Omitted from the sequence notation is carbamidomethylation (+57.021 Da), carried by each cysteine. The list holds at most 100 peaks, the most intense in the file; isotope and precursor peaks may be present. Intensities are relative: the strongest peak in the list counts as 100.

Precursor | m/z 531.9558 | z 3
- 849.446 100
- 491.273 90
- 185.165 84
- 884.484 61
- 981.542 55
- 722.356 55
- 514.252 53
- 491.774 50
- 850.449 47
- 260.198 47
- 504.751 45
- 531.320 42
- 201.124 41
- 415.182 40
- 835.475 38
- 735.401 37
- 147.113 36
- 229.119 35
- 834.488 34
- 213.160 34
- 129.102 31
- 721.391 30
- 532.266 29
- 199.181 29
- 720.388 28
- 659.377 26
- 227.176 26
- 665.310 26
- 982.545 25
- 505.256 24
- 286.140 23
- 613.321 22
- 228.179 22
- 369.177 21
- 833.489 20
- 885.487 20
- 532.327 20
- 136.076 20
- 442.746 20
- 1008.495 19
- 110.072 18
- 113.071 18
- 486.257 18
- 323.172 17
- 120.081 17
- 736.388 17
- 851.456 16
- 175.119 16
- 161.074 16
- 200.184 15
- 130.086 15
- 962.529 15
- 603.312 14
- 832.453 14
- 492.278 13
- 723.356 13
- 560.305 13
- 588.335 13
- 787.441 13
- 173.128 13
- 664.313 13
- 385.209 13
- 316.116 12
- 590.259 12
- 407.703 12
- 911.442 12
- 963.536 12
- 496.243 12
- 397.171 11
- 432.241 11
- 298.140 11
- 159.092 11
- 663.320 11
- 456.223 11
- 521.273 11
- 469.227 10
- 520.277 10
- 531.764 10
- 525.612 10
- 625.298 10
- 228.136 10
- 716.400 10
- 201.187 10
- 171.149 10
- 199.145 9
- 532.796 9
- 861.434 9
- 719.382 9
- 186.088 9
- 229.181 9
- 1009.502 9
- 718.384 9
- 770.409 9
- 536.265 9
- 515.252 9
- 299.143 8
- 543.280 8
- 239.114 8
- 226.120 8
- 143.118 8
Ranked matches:
1. VEADVVPPQVQGDLK (confidence 99%)
Modifications: none
Mass error: +2.9 ppm
Cleavages seen: 10 of 14
Protein match: AHNAK nucleoprotein 2 (Ahnak2, A0A7N9VR94)
Marked peaks: 129.102 y1-H2O | 130.086 y1-NH3 | 147.113 y1 | 201.124 a2 | 229.119 b2 | 260.198 y2 | 286.140 int(ADV) | 316.116 int(EAD) | 323.172 int(PPQ) | 385.209 int(ADVV) | 397.171 b4-H2O | 415.182 b4 | 432.241 y4 | 442.746 y8 2+ | 486.257 a5 | 491.273 y9 2+ | 491.774 y9 2+ 13C | 492.278 y9 2+ 13C2 | 496.243 b5-H2O | 514.252 b5 | 515.252 b5 13C | 543.280 y5-NH3 | 560.305 y5 | 613.321 b6 | 625.298 int(PQVQGD) | 659.377 y6 | 770.409 y7-NH3 | 884.484 y8 | 885.487 y8 13C | 981.542 y9 | 982.545 y9 13C

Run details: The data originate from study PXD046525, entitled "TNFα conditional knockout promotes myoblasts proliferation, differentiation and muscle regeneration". The sample originates from Mus musculus. Experimental condition: material: primary myoblasts; genotype: floxed control (Tnf flox); time: 2 days differentiation; extract: nuclear protein fraction. The enzyme used for digestion was trypsin. Measured on Orbitrap Exploris 480 (HCD).